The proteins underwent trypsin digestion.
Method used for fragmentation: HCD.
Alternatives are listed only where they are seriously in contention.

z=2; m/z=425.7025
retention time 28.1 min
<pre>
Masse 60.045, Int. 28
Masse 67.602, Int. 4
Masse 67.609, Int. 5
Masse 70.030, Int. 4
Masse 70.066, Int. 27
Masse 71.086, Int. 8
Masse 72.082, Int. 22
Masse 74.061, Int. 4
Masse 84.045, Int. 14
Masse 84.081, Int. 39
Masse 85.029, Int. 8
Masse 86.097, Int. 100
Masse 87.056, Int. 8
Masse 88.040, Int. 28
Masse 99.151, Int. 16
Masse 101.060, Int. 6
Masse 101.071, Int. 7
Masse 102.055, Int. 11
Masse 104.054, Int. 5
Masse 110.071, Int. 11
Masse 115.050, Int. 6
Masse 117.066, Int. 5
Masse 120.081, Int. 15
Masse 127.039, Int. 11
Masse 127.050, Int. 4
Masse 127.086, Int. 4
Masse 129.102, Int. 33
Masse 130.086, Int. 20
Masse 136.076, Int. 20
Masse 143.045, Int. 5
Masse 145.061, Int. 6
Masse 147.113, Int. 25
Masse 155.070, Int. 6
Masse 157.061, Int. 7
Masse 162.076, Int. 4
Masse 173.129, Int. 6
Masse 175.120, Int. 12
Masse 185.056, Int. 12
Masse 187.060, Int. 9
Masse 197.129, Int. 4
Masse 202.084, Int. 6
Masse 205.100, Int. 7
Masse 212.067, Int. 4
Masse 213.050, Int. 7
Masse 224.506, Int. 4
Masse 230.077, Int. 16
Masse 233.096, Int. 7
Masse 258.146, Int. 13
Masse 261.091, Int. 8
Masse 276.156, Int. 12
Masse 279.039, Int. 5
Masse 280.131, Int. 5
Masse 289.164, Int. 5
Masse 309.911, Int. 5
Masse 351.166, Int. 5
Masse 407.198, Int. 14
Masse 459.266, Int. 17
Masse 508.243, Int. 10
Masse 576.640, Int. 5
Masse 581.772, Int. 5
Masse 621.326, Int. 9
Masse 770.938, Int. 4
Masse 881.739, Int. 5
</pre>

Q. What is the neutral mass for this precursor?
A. Computed: 849.390 Da. Method: (m/z − 1.00728) × 2.

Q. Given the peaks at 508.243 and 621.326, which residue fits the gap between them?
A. The gap equals 113.083 and corresponds to leucine or isoleucine (L/I), which has a residue mass of 113.084.

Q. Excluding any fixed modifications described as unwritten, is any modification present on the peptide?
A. No.

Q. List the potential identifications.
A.
- DNLTMEK: almost certain

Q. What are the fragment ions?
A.
| m/z | ion |
|---|---|
| 74.061 | imm(T) |
| 84.045 | imm(E-H2O) |
| 84.081 | imm(K-NH3) |
| 86.097 | imm(L/I) |
| 87.056 | imm(N) |
| 88.040 | a1 |
| 102.055 | imm(E) |
| 104.054 | imm(M) |
| 129.102 | y1-H2O |
| 130.086 | y1-NH3 |
| 147.113 | y1 |
| 202.084 | a2 |
| 212.067 | b2-H2O |
| 213.050 | b2-NH3 |
| 230.077 | b2 |
| 258.146 | y2-H2O |
| 276.156 | y2 |
| 407.198 | y3 |
| 508.243 | y4 |
| 621.326 | y5 |

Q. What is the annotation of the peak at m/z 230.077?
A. m/z 230.077 is due to b2, that is, the first 2 residues (DN), charge 1+.